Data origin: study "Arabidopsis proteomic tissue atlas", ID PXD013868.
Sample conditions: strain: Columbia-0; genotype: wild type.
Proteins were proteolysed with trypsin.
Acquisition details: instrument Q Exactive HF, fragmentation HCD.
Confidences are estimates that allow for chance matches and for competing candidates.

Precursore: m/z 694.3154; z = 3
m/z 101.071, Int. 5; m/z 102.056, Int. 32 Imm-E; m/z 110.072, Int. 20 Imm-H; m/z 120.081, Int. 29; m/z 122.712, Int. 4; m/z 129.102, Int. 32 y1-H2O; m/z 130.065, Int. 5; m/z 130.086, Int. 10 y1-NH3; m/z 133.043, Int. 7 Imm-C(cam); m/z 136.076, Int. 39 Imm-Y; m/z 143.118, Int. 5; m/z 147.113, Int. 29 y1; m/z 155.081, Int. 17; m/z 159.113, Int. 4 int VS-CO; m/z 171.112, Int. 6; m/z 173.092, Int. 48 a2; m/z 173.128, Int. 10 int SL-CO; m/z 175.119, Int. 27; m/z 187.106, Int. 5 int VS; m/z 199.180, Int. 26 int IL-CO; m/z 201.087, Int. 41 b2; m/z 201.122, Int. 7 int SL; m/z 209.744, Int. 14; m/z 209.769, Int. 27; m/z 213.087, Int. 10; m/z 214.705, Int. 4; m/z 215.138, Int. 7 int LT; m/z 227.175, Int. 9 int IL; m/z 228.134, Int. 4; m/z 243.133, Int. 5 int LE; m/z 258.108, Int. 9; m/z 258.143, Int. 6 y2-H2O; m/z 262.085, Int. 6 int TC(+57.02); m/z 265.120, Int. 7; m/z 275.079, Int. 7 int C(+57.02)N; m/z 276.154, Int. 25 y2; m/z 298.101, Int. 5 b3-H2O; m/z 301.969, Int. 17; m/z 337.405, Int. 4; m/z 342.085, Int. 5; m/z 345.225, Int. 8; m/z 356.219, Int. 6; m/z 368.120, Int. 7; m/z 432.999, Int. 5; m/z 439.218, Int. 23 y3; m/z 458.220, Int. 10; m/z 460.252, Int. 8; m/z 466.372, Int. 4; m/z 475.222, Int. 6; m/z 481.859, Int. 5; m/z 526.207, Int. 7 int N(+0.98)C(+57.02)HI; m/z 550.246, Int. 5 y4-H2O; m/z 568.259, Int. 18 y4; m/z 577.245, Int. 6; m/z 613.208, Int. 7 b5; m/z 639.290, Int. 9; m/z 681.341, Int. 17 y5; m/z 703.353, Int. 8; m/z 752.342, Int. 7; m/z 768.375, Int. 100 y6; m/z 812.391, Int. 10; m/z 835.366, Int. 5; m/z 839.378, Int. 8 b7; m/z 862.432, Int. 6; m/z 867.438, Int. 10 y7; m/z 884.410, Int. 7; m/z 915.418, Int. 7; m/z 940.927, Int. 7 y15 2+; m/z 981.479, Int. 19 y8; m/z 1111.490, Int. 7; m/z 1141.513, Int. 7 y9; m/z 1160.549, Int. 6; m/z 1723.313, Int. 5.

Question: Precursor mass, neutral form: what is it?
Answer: From (m/z − 1.00728) × 3 we get 2079.924 Da.

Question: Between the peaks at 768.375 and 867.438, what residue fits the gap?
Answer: Spacing 99.063 -> valine (V), residue mass 99.068.

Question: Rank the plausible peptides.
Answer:
- AEN(+0.98)C(+57.02)HILTC(+57.02)NVSLEYEK	95%

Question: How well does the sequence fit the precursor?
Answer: The m/z calculates to 694.3153, so the error is +0.1 ppm.

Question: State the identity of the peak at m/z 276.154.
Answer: You are looking at y2 at m/z 276.154, which corresponds to the last 2 residues (EK), charge 1+.

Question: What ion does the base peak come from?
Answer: m/z 768.375 is y6: the last 6 residues (SLEYEK), charge 1+.